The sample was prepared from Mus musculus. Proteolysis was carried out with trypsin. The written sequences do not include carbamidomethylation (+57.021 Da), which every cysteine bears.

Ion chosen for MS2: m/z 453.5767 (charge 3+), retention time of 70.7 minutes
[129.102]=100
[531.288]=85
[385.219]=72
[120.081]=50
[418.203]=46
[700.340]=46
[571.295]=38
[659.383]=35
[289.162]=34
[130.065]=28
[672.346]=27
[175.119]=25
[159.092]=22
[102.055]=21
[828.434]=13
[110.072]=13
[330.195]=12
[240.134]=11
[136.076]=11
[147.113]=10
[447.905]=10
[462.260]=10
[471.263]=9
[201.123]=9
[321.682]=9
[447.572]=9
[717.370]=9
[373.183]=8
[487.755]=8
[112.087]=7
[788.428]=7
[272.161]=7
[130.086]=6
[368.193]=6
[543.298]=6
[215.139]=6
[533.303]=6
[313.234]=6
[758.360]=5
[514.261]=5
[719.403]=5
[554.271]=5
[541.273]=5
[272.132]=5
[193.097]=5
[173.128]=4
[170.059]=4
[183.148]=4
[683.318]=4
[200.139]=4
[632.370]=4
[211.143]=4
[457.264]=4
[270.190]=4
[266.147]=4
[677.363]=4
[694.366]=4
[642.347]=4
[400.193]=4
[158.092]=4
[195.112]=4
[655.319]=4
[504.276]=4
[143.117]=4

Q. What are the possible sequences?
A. RIDWEKLENR (confidence 99%)

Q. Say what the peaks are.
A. y1 (175.119) | y2 (289.162) | y3 (418.203) | y4 (531.288) | y4++ (266.147) | y5 (659.383) | y5++ (330.195) | y6 (788.428) | y7++ (487.755) | b2 (270.190) | b3 (385.219) | b4 (571.295) | b5 (700.340) | b6 (828.434) | b7++ (471.263) | y1-NH3 (158.092) | y2-NH3 (272.132) | y3-H2O (400.193) | y4-NH3 (514.261) | y5-NH3++ (321.682) | b3-NH3 (368.193) | b4-NH3 (554.271) | b5-NH3 (683.318) | b7-H2O++ (462.260) | a5 (672.346) | precursor-H2O+++ (447.572) | precursor-NH3+++ (447.905) | immonium E (102.055) | immonium R-NH3 (112.087) | immonium W (159.092)

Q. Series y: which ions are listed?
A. y1, y2, y3, y4, y5, y6 and y7.

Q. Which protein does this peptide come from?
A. Protein kinase C alpha type (Prkca, P20444), residues 599 to 608.